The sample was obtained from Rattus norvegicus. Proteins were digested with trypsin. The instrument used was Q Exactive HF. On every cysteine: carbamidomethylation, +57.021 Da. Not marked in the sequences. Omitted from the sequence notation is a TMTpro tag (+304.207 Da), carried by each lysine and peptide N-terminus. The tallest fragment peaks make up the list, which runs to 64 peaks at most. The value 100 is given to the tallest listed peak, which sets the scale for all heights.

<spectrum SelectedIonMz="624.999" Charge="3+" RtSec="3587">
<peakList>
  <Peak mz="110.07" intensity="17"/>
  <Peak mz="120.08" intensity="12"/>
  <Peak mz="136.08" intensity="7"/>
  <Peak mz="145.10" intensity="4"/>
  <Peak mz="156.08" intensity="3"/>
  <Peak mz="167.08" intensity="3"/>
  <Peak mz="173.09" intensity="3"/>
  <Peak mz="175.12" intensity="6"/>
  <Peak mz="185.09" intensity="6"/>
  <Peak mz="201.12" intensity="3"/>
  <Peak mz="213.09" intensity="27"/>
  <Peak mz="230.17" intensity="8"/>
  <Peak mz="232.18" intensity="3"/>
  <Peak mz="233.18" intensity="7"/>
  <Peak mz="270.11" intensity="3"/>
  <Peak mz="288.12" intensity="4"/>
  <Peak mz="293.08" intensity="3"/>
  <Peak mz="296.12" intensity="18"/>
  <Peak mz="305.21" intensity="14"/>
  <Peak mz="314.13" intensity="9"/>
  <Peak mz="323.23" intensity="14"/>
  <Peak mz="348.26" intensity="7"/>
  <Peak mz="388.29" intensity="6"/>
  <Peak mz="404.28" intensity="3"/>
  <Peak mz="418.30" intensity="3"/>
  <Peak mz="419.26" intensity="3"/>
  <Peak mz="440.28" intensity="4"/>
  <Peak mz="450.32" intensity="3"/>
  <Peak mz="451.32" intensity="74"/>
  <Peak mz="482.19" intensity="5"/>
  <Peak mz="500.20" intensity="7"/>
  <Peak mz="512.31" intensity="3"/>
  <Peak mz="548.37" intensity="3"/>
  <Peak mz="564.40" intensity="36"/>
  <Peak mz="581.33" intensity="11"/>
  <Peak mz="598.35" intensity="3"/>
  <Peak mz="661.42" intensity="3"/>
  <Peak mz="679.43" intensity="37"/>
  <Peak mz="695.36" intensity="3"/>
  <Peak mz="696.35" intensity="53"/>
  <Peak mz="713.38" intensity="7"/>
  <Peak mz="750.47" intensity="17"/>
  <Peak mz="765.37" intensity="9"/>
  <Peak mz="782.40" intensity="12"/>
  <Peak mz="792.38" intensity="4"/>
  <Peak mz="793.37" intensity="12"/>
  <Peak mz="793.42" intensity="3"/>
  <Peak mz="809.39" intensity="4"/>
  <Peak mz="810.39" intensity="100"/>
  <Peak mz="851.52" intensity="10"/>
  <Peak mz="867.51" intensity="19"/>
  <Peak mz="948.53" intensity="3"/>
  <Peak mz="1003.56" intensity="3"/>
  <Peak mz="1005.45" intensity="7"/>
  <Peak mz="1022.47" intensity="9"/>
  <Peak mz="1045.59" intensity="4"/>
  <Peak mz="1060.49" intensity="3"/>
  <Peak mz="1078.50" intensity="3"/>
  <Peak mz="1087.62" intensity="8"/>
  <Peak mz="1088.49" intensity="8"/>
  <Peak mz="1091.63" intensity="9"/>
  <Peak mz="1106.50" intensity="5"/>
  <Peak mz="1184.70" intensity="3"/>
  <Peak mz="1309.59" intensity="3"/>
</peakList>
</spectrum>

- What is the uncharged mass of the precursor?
  Take the m/z, subtract 1.00728, multiply what remains by 3, and you get 1871.975 Da.

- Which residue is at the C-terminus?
  Residue: lysine (K).

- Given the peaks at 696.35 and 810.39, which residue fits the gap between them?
  Between the peaks lies a gap of 114.04, matching asparagine (N), for which the residue mass is 114.04.

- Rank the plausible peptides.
  EFDNPDTADLK, near certain, 99%

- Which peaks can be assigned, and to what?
  b4 (810.39) | y1 (451.32) | b3 (696.35) | y3 (679.43) | y2 (564.40) | PD internal (213.09) | PDT-H2O internal (296.12) | y4 (750.47) | cleaved tag (305.21) | a4 (782.40) | F immonium (120.08) | b4-NH3 (793.37) | b2 (581.33) | y5 (851.52) | b6 (1022.47) | PDT internal (314.13) | b6-NH3 (1005.45) | PDTAD internal (500.20) | PD-CO internal (185.09) | b7-NH3 (1106.50) | DTA internal (288.12) | b4-H2O (792.38) | y7-H2O (1045.59) | TA-CO internal (145.10) | TA internal (173.09) | y3-H2O (661.42) | y6-H2O (948.53) | b9 (1309.59) | DTA-H2O internal (270.11)

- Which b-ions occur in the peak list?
  b2, b3, b4, b6 and b9.

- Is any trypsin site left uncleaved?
  Missed cleavages: none.

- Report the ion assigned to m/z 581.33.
  That peak, m/z 581.33, is b2: the first 2 residues (EF), charge 1+.